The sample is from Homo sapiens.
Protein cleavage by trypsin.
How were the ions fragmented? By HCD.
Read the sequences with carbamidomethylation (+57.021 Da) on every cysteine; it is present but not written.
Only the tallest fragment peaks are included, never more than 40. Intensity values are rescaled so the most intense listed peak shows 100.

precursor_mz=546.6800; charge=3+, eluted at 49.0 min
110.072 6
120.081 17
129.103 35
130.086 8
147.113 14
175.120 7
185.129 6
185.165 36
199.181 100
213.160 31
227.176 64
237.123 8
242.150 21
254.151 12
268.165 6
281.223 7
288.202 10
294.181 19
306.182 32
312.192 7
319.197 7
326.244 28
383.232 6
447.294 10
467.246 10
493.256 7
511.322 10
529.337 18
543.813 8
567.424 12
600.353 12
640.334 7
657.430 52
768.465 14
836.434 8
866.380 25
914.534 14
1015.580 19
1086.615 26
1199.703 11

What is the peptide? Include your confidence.
  LLVILATEQPLTAKK [confident, 99%]

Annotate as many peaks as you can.
129.103 is y1-H2O | 130.086 is y1-NH3 | 147.113 is y1 | 185.129 is internal LA | 185.165 is internal LV-CO | 199.181 is a2 | 213.160 is internal LV | 227.176 is b2 | 294.181 is internal PLT-H2O | 312.192 is internal PLT | 326.244 is b3 | 383.232 is internal PLTA | 447.294 is y4 | 511.322 is internal PLTAK | 543.813 is y10^2 | 600.353 is y11^2 | 657.430 is y6 | 768.465 is y7-NH3 | 914.534 is y8 | 1015.580 is y9 | 1086.615 is y10 | 1199.703 is y11

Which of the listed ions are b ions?
b2 and b3.